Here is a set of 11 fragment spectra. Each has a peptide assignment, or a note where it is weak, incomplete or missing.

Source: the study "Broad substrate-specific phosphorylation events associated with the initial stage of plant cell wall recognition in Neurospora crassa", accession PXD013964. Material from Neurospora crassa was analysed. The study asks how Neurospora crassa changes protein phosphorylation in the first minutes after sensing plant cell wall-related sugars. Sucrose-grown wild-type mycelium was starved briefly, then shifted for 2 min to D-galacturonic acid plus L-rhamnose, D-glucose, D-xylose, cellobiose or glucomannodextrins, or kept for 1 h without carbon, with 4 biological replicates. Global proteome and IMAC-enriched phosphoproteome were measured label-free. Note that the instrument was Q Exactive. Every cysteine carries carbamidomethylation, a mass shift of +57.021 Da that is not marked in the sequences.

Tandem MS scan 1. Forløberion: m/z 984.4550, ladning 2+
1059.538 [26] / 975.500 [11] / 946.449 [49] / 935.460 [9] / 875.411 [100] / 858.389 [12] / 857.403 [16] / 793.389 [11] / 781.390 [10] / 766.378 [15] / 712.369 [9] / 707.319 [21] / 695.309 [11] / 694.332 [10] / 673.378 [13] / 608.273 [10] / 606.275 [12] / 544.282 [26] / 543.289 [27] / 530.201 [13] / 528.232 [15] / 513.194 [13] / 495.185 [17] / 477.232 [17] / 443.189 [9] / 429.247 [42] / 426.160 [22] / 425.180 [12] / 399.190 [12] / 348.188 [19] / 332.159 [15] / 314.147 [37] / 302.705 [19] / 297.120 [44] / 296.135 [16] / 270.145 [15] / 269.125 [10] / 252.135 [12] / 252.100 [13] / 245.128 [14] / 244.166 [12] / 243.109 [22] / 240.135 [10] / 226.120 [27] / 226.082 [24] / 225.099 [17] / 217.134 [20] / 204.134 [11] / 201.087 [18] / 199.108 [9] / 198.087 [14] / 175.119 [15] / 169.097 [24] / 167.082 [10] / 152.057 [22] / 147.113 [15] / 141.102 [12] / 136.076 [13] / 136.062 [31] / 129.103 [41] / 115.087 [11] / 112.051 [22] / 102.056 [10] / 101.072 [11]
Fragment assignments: 101.072 (a1) | 102.056 (E immonium) | 129.103 (y1-18) | 141.102 (internal AP-28) | 147.113 (y1) | 169.097 (internal AP) | 201.087 (internal AE) | 225.099 (b2-18) | 226.082 (b2-17) | 240.135 (internal APA) | 243.109 (b2) | 252.135 (internal PAT-18) | 270.145 (internal PAT) | 296.135 (b3-18) | 297.120 (b3-17) | 314.147 (b3) | 348.188 (y3) | 399.190 (internal PATE) | 425.180 (b4-18) | 426.160 (b4-17) | 443.189 (b4) | 477.232 (y4) | 513.194 (b5-17) | 528.232 (internal PATEE) | 606.275 (y5) | 707.319 (y6) | 857.403 (y8-18) | 858.389 (y8-17) | 875.411 (y8) | 935.460 (p-98(2+)) | 946.449 (y9) | 1059.538 (y10)
Interpretation: QNAESLS[+79.9663]VIAPATEESNK
Estimated probability: 0.98

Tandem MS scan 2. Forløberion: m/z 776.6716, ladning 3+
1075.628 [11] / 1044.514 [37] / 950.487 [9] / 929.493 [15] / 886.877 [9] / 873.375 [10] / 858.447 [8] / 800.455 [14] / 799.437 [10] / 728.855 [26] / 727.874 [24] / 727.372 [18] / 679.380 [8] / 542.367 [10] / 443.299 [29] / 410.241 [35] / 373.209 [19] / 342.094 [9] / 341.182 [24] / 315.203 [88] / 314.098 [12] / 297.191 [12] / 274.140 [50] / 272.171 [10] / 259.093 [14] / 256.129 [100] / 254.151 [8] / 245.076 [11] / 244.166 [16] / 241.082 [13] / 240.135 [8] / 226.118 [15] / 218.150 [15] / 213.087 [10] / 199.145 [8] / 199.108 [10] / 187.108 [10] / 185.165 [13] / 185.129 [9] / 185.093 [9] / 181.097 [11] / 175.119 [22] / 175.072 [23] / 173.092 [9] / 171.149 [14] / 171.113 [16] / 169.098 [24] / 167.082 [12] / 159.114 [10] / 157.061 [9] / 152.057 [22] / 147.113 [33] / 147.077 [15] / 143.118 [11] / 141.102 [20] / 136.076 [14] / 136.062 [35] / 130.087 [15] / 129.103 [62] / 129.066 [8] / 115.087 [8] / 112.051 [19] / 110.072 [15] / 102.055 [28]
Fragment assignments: 102.055 (E immonium) | 129.103 (y1-18) | 130.087 (y1-17) | 147.077 (a2) | 147.113 (y1) | 157.061 (b2-18) | 175.072 (b2) | 218.150 (y2) | 256.129 (b3-18) | 274.140 (b3) | 297.191 (y3-18) | 315.203 (y3) | 373.209 (b4) | 443.299 (y4) | 542.367 (y5) | 800.455 (y7) | 929.493 (y8)
Interpretation: SSVVIS[+79.9663]DEEDEEEEEVKPAK
Estimated probability: 0.99

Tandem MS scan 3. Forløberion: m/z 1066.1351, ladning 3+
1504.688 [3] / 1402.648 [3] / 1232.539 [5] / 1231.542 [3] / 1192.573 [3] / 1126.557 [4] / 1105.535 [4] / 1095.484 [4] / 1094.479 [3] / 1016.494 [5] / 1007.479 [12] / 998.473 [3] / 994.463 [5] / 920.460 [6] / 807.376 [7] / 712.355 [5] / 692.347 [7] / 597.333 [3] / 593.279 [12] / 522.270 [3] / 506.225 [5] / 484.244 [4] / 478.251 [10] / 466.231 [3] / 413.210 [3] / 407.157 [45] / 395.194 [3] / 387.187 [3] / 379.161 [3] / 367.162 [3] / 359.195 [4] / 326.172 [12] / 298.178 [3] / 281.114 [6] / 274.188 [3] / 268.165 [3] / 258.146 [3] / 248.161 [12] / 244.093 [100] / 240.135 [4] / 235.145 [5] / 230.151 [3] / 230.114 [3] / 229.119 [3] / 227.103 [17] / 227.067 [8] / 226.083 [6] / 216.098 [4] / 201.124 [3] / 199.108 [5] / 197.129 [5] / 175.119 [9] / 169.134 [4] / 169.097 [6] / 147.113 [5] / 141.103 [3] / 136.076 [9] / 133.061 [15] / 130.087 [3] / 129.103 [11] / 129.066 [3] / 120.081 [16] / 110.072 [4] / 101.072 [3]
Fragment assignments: none made
Interpretation: no confident match

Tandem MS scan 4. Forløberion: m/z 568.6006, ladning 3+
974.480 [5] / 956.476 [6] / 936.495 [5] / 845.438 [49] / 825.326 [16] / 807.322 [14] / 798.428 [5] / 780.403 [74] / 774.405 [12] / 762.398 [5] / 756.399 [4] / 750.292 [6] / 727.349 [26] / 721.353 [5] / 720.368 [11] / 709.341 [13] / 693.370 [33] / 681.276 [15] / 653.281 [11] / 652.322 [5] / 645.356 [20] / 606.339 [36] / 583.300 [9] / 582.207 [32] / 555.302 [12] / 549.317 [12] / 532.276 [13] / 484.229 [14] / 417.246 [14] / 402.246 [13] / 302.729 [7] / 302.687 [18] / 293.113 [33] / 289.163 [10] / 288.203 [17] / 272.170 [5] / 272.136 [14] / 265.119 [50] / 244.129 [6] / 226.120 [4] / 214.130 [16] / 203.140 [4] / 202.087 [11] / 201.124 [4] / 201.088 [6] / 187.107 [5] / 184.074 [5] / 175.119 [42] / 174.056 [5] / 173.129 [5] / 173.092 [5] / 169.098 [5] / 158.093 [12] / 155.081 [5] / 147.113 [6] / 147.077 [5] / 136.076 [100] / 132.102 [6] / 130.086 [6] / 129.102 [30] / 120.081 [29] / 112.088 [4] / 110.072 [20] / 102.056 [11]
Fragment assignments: 112.088 (R-17 immonium) | 120.081 (F immonium) | 158.093 (y1-17) | 169.098 (internal VS-18) | 175.119 (y1) | 184.074 (internal SN-18) | 187.107 (internal VS) | 202.087 (internal SN) | 214.130 (b2) | 226.120 (internal VSG-18) | 244.129 (internal VSG) | 272.136 (y2-17) | 289.163 (y2) | 402.246 (y3) | 484.229 (b5-98) | 549.317 (y4) | 582.207 (b5) | 583.300 (b6-98) | 606.339 (y5) | 653.281 (a6) | 681.276 (b6) | 693.370 (y6) | 727.349 (b8-98) | 750.292 (b7-18) | 762.398 (y7-18) | 780.403 (y7) | 807.322 (b8-18) | 825.326 (b8) | 936.495 (y9)
Interpretation: RGS[+79.9663]SNVSGVSSGFLNR
Estimated probability: 0.65
Other contenders: RGSS[+79.9663]NVSGVSSGFLNR, 0.35
The doubt is over which residue is modified.

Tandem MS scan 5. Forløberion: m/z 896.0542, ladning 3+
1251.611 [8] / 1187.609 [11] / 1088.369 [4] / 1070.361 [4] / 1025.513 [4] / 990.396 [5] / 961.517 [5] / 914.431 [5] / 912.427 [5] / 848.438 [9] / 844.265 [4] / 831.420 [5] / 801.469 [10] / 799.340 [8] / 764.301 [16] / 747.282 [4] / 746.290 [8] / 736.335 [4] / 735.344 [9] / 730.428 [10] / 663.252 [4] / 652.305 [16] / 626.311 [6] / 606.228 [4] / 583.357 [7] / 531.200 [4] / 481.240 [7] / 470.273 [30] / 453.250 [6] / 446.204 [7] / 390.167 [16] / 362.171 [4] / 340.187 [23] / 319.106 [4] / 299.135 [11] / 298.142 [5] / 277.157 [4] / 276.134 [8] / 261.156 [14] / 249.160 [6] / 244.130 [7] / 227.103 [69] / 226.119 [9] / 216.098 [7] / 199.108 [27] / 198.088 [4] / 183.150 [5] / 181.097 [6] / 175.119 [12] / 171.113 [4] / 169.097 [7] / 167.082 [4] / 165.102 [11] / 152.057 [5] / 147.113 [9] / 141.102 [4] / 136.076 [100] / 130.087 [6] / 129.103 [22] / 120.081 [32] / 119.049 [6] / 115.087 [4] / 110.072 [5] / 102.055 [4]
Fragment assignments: 102.055 (E immonium) | 120.081 (F immonium) | 129.103 (y1-18) | 130.087 (y1-17) | 136.076 (Y immonium) | 141.102 (internal AP-28) | 147.113 (y1) | 169.097 (internal AP) | 171.113 (internal TP-28) | 181.097 (internal TP-18) | 198.088 (b2-18) | 199.108 (internal TP) | 216.098 (b2) | 227.103 (internal PE) | 244.130 (y2-17) | 249.160 (internal YL-28) | 261.156 (y2) | 277.157 (internal YL) | 298.142 (y5(2+)) | 299.135 (b3-98) | 319.106 (internal CGT) | 340.187 (internal PEL) | 390.167 (internal PEY) | 446.204 (b4-98) | 481.240 (y4) | 606.228 (b5-98) | 626.311 (y11(2+)) | 652.305 (y6) | 663.252 (b6-98) | 735.344 (y7-64) | 736.335 (y7-64+i) | 764.301 (b7-98) | 799.340 (y7) | 844.265 (b7-18) | 848.438 (y8-64) | 912.427 (y8) | 961.517 (y9-64) | 990.396 (b9-98) | 1025.513 (y9) | 1070.361 (b9-18) | 1088.369 (b9) | 1187.609 (y11-64) | 1251.611 (y11)
Interpretation: TNT[+79.9663]FCGTPEYLAPELLM[+15.9949]GNGYNK
Estimated probability: 0.70
Other contenders: TNTFCGT[+79.9663]PEYLAPELLM[+15.9949]GNGYNK, 0.20; T[+79.9663]NTFCGTPEYLAPELLM[+15.9949]GNGYNK, 0.10
The doubt is over which residue is modified.

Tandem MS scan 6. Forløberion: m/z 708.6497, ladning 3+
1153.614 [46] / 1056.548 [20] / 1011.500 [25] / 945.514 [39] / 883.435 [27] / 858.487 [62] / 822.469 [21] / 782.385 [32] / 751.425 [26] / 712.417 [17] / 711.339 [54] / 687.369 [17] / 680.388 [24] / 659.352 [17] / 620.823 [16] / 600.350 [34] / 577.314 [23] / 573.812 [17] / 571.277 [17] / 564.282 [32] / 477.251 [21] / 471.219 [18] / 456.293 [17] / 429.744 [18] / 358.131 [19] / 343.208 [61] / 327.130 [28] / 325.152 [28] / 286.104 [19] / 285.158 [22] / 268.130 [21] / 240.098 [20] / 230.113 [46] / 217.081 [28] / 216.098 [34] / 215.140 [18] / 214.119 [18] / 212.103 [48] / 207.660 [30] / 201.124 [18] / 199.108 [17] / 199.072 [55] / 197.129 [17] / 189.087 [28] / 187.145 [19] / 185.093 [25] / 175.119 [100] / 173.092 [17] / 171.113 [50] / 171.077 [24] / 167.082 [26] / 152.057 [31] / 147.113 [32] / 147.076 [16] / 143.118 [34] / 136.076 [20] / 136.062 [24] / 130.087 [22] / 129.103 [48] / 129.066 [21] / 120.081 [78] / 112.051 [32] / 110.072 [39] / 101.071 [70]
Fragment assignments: 120.081 (F immonium) | 129.103 (y1-18) | 130.087 (y1-17) | 147.076 (a2) | 147.113 (y1) | 212.103 (internal SAA-18) | 230.113 (internal SAA) | 358.131 (b4-98) | 471.219 (b5-98) | 477.251 (y4) | 564.282 (y5) | 711.339 (y6) | 782.385 (y7) | 883.435 (y8) | 1011.500 (y10)
Interpretation: SSNS[+79.9663]LVTDSAAGATAFSCGLK
Estimated probability: 0.35
Other contenders: S[+79.9663]SNSLVTDSAAGATAFSCGLK, 0.30; SS[+79.9663]NSLVTDSAAGATAFSCGLK, 0.15; SSNSLVTDS[+79.9663]AAGATAFSCGLK, 0.10
The doubt is over which residue is modified.

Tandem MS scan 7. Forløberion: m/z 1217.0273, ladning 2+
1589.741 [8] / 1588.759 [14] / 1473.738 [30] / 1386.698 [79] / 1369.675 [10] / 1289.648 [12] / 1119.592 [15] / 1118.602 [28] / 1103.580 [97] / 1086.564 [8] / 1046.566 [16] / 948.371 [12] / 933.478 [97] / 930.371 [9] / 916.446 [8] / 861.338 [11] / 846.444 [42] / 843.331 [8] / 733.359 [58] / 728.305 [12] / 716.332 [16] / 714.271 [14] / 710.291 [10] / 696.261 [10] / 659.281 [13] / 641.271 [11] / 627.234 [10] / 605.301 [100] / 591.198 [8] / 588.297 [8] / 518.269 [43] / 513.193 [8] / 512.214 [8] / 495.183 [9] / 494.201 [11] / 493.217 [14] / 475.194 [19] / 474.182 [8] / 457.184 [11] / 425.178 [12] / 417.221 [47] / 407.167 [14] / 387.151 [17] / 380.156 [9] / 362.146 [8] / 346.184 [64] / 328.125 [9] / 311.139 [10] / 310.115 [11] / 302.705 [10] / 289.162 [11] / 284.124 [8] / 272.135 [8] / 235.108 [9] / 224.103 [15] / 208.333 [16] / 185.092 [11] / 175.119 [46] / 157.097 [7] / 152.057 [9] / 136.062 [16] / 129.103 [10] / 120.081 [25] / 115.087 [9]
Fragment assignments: none made
Interpretation: unassigned

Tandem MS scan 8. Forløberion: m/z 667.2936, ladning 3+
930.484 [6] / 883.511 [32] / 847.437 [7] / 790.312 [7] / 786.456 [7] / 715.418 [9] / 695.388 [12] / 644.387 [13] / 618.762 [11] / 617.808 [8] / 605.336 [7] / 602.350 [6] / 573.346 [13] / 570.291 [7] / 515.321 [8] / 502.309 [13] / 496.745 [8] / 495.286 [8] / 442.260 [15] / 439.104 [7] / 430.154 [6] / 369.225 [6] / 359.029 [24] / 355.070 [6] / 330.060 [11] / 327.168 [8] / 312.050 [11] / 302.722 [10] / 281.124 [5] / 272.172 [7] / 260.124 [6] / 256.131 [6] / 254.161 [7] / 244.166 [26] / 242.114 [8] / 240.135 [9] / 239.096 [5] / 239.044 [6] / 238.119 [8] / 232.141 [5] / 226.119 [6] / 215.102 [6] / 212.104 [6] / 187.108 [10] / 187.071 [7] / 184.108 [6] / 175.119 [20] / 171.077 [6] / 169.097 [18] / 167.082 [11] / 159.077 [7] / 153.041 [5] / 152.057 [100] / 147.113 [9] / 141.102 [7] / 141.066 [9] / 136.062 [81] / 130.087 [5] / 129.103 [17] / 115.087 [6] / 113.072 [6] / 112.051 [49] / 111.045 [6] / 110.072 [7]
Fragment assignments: none made
Interpretation: no reliable match

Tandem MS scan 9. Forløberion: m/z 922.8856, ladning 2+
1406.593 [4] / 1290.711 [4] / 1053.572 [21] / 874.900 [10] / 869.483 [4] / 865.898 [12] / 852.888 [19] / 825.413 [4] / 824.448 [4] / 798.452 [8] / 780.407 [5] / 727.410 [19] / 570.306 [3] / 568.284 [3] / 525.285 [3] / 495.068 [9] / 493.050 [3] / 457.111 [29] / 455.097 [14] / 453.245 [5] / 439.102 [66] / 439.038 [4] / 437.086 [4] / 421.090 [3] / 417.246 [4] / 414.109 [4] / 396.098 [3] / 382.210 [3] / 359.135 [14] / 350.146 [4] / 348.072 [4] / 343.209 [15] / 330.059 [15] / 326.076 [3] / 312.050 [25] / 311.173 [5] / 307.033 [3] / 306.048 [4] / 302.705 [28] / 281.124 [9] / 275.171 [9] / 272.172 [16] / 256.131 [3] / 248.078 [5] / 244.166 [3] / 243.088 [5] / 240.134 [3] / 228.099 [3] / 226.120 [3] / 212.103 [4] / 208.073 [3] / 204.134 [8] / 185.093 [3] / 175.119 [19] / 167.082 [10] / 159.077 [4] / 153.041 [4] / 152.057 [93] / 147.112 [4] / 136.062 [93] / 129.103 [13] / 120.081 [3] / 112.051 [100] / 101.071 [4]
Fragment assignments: none made
Interpretation: no reliable match

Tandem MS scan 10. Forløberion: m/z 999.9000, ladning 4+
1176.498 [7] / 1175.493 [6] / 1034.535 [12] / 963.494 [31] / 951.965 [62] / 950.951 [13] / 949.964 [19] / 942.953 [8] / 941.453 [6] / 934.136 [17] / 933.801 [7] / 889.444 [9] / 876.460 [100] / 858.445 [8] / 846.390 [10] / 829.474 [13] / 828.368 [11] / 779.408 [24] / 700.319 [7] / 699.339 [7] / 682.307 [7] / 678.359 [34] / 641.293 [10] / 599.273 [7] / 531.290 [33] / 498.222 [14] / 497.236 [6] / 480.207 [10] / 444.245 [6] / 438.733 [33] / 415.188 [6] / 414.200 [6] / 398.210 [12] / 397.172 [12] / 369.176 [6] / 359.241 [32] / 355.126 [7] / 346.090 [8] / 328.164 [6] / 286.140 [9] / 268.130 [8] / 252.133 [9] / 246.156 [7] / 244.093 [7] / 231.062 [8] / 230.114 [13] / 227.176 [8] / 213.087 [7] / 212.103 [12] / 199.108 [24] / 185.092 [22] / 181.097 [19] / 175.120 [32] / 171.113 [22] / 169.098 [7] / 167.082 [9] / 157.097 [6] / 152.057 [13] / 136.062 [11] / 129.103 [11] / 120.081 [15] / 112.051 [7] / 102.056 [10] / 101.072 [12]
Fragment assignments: none made
Interpretation: no reliable match

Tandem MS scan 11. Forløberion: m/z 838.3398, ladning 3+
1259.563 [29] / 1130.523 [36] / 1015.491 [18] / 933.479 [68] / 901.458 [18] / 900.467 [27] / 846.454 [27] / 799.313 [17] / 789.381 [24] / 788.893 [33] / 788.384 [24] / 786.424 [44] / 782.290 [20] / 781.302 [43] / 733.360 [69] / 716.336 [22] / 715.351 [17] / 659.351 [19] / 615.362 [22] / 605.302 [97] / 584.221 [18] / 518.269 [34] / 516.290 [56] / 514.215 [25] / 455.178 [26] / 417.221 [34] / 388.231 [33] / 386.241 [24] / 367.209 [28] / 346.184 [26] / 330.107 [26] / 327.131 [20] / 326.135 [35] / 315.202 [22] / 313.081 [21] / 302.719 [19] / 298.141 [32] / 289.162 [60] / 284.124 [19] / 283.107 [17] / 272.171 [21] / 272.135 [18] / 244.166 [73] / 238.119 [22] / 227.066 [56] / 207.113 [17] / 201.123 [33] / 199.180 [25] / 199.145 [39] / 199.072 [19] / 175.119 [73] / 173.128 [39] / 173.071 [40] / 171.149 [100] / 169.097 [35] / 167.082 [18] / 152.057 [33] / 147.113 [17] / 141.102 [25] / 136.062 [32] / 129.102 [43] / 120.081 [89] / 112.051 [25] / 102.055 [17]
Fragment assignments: none made
Interpretation: unassigned